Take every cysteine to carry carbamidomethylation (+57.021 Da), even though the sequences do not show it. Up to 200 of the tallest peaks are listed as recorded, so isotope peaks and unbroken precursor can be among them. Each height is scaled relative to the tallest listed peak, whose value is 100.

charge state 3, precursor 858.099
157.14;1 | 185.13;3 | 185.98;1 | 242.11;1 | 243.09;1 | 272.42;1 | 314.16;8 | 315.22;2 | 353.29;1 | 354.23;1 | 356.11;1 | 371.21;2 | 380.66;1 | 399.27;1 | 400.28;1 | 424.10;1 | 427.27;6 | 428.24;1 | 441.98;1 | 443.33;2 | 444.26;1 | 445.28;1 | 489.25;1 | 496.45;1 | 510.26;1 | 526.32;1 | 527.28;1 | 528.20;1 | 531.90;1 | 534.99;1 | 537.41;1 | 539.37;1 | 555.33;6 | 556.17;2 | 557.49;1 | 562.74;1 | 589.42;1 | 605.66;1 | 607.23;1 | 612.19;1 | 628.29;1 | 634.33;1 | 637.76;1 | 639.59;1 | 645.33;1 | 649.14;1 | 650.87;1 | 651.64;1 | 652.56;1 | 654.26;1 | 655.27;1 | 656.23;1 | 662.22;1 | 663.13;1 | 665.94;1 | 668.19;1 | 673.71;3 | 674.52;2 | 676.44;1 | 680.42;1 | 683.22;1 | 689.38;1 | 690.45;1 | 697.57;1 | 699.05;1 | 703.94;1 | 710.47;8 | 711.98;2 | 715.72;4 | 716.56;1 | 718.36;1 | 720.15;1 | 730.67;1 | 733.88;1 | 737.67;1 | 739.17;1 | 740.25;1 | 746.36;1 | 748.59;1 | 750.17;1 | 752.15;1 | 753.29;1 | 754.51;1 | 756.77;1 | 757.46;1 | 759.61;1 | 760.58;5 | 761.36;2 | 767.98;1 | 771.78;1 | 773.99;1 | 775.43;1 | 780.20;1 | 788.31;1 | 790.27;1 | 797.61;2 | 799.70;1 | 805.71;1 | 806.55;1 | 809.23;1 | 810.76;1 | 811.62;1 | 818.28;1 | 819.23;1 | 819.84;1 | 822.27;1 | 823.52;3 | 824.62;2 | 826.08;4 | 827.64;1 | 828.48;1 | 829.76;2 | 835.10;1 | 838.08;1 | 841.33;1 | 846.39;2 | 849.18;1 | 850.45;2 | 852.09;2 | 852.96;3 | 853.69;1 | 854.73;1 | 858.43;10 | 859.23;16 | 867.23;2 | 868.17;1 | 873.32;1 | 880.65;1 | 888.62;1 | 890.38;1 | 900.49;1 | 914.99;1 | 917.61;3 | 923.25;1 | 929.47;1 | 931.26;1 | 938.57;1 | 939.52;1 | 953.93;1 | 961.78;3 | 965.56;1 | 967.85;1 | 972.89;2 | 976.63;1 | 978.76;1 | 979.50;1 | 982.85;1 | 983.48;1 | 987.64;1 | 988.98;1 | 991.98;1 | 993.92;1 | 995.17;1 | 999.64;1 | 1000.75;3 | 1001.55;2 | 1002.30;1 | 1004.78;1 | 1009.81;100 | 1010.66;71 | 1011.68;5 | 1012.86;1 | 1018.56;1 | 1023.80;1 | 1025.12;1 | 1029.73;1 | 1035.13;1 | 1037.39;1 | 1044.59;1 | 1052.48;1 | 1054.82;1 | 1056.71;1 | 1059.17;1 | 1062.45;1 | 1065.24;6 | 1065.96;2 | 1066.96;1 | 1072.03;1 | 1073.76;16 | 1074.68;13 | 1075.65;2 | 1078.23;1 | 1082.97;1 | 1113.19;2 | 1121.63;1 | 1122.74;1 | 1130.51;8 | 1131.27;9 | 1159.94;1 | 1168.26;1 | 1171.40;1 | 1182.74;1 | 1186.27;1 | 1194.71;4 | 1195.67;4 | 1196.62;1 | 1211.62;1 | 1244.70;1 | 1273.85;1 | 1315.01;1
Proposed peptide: ALELQPSTSTDRPVTSEPTSQATR
How sure: 99%
Monoisotopic mass: 2571.2776 Da
Bond coverage: 8 of 23
Observed mass: 2571.275 Da
Termini: one end was not made by the enzyme
Ion assignments: y7 at 760.58, y13^2 at 715.72, y16^2 at 867.23, y17^2 at 917.61, y19^2 at 1009.81, y20^2 at 1073.76, y21^2 at 1130.51, y22^2 at 1194.71, b2 at 185.13, b3 at 314.16, b4 at 427.27, b5 at 555.33, y20-18^3 or y20-17^3 at 710.47, b4 isotope at 428.24, b5 isotope at 556.17

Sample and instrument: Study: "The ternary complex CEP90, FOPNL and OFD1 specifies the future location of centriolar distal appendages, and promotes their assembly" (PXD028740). organism=Homo sapiens. The sample: strain: HEK293 Flp-In T-REx; material: centrosome-nucleus complexes; extract: streptavidin pull-down (BioID). Digestion enzyme: trypsin. MS instrument: Orbitrap Fusion | fragmentation: CID. Low-resolution MS/MS; allow 0.5 m/z on fragment masses.